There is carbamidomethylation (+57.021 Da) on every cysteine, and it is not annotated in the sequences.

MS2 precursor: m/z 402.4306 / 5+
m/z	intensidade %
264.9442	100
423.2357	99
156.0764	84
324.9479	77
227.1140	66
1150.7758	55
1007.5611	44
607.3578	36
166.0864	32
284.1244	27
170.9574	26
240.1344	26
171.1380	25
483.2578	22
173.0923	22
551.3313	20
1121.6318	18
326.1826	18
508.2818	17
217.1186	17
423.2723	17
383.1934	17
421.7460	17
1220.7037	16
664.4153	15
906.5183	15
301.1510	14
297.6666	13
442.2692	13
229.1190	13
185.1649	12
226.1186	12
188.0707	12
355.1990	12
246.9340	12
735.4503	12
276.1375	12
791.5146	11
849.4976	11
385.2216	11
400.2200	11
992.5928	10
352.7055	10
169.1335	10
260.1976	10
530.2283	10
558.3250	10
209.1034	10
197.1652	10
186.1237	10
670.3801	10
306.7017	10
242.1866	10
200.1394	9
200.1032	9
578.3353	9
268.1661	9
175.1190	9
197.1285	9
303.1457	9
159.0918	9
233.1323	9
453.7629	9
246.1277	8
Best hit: KGDVM(+15.99)KIVEAEKLKPVAH (confidence 99%)
Modified residues: oxidation on M5; Calculated mass: 2007.1187 Da; Precursor mass error: -1.0 ppm; Peptide ends: one end was not made by the enzyme; Residues whose order the peaks leave open: K1-G2, M5-I7, A10-K12
Annotation: 156.0764: y1, 227.1140: y2, 326.1826: y3, 423.2357: y4, 551.3313: y5, 664.4153: y6, 992.5928: y9, 1121.6318: y10, 1220.7037: y11, 186.1237: b2, 301.1510: b3, 400.2200: b4, 209.1034: y2-H2O, 284.1244: b3-NH3, 383.1934: b4-NH3, 483.2578: b5-CH4SO, 530.2283: b5-NH3, 268.1661: internal-PVA, 442.2692: internal-AEKL

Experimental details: The analysed material came from Caenorhabditis elegans. Recorded for this sample: strain: syp-4::ha(ie29); gfp::cosa-1(meIs8); genotype: HA-tagged SYP-4, GFP-tagged COSA-1; material: meiotic nuclei from germline; time: young adult (48 hours after L1); medium: peptone-enriched nematode growth medium with E. coli OP50; treatment: bait: anti-HA antibody (SYP-4::HA); extract: anti-HA immunoprecipitation, in-gel digestion. The proteins were cleaved with chymotrypsin.